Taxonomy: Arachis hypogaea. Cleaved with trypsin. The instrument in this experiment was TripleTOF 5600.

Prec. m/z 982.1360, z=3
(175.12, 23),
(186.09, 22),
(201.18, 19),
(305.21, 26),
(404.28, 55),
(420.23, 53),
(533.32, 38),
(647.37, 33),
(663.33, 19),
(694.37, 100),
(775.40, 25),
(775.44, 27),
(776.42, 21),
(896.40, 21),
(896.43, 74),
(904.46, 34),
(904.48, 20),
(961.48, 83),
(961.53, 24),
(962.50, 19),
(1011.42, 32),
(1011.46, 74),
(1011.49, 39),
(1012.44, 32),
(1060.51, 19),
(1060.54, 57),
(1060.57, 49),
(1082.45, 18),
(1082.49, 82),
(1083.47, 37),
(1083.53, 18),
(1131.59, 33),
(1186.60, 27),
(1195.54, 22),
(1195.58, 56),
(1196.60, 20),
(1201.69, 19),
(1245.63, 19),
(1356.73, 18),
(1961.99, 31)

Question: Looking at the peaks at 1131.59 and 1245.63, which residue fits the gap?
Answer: Subtraction gives 114.04, which matches the residue mass of asparagine (N) (114.04).

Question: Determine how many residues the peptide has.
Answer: It contains 24 residues.

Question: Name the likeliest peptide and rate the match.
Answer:
1. (itraq8)-VENQEGVANFDEILAN(deam)SDAFMVAR 0.99

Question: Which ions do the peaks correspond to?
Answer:
175.12: y1
186.09: internal AN
305.21: intact tag
404.28: b1
533.32: b2
647.37: b3
694.37: y6
775.44: b4
896.43: y8
904.46: b5
961.48: b6
1011.46: y9
1012.44: y9 13C
1082.49: y10
1131.59: b8
1195.58: y11
1245.63: b9

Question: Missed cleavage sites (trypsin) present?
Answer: Count: 0.

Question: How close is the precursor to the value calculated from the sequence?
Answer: That is an error of -12.4 ppm, since the calculated m/z is 982.1482.